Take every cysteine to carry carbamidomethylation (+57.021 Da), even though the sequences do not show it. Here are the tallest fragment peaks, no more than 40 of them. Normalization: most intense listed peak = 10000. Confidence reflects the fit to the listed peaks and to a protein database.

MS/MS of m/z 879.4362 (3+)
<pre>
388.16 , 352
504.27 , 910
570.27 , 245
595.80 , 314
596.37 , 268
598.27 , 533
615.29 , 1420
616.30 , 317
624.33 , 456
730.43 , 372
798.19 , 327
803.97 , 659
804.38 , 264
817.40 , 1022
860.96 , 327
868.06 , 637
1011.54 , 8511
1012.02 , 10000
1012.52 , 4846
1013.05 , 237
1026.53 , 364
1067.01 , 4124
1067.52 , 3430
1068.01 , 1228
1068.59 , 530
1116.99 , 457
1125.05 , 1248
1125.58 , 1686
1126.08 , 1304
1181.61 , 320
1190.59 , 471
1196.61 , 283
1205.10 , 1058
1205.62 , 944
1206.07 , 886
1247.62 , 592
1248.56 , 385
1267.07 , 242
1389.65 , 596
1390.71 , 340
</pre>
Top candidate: GAYLVPLNEDFAVGPYLSYQYTR (prob. 90%)
Mods: none | Elemental formula: C124H178N28O36 | Monoisotopic mass: 2635.2959 Da | Precursor error: -3.4 ppm | Intensity explained: 22% | Backbone bonds with an ion: 5 of 22 | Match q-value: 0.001 | Measured neutral mass: 2635.287 Da | Order not fixed by the main ion series: G1-V5, P6-V13, P15-L17, Y19-R23
Interpreted peaks: b5 504.27 | y9(2+) 595.80 | y10-H2O(2+) 615.29 | y10(2+) 624.33 | y5 730.43 | y6 817.40 | b19-H2O(2+) 1026.53 | y18(2+) 1067.01 | y9 1190.59 | y10 1247.62 | y10 M+1 1248.56 | b13 1389.65 | b13 M+1 1390.71

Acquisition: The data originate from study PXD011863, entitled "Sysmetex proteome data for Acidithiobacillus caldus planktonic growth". The specimen is from Acidithiobacillus caldus. Recorded for this sample: material: planktonic cells. The digest was prepared with trypsin. The instrument was LTQ Orbitrap Elite. Low-resolution MS/MS; allow 0.5 m/z on fragment masses.